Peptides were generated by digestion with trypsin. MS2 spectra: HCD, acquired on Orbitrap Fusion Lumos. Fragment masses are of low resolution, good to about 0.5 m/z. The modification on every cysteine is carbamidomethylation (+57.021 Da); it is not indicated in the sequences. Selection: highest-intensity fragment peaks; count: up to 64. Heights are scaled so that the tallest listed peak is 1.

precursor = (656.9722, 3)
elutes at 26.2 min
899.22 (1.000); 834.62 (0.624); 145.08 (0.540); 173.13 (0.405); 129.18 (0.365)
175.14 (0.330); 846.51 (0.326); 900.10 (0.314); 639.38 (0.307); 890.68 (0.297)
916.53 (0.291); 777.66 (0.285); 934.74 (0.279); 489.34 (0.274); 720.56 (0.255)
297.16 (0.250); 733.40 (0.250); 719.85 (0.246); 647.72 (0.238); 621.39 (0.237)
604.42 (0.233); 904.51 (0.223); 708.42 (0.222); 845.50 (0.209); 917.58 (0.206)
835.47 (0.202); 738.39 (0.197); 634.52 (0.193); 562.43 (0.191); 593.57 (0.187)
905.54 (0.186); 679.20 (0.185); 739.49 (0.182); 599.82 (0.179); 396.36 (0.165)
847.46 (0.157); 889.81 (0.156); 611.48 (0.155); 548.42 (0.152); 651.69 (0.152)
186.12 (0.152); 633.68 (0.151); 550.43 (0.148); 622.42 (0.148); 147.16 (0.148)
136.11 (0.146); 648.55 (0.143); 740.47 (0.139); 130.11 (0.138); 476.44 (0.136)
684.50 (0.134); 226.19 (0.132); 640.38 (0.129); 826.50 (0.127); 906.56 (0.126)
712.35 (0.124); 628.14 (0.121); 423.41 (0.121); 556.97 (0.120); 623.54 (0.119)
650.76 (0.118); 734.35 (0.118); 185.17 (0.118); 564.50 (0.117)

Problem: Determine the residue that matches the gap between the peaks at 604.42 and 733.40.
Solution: They sit 128.98 apart, and that matches glutamate (E) (residue mass 129.04).

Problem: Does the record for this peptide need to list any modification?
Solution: No, none.

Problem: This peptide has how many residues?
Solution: 17 residues.

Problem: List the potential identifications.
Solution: TAENDALRDHLEDAQDR
Conf.: 99%

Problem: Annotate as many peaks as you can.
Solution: a2+ at 145.08, b2+ at 173.13, y1+ at 175.14, y4+ at 489.34, b10++ at 562.43, y5+ at 604.42, y10++ at 628.14, y11++ at 684.50, y12++ at 719.85, y6+ at 733.40, y6+ iso1 at 734.35, y13++ at 777.66, y14++ at 834.62, y7+ at 846.51, y7+ iso1 at 847.46, y15++ at 899.22, y16++ at 934.74